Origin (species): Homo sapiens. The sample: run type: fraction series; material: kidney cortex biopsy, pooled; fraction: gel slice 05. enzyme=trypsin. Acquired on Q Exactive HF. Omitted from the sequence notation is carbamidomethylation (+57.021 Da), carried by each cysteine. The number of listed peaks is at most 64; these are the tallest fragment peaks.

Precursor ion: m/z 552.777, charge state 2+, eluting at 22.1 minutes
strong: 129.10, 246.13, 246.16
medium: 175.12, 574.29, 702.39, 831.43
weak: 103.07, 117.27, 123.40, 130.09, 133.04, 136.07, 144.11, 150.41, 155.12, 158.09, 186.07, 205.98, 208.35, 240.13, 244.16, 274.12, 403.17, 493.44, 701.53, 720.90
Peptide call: CLEKNVDAR [confident, 99%]
PTMs: only the fixed ones
Matched intensity: 69%
Bond coverage: 5 of 8
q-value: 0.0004
Stretches of unproven order: C1-L2, N5-D7
Annotated peaks: 133.04: a(1), 158.09: y(1)-NH3, 175.12: y(1), 246.13: a(2), 246.16: y(2), 274.12: b(2), 403.17: b(3), 574.29: y(5), 702.39: y(6), 831.43: y(7)